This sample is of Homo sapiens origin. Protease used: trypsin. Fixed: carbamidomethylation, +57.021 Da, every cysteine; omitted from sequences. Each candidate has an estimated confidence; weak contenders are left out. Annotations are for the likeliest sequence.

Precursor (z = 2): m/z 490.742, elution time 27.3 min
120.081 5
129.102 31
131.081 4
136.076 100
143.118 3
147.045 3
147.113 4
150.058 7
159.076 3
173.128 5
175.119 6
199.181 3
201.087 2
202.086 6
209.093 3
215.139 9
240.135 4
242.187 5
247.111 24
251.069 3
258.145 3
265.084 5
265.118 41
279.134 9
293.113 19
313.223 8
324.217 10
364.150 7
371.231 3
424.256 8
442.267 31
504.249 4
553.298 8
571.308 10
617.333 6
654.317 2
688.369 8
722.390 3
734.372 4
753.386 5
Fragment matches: 150.058 [y1+] | 247.111 [y2+] | 504.249 [y4+] | 617.333 [y5+] | 688.369 [y6+] | 293.113 [b2+] | 364.150 [b3+] | 734.372 [b6+] | 265.118 [a2+] | 201.087 [int. EA] | 240.135 [int. KE-H2O] | 242.187 [int. LK] | 258.145 [int. KE] | 313.223 [int. ALK] | 371.231 [int. LKE] | 442.267 [int. EALK] | 136.076 [Imm-Y]
First choice: YEALKEPM
Conf.: 0.98
Modified residues: none | Molecular formula: C44H69N9O14S | Calculated mass: 979.4685 Da | Share of listed intensity explained: 65% | Bonds covered: 5 of 7 | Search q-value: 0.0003 | Organism: Homo sapiens | Order taken from the database: Y1-E2, K5-E6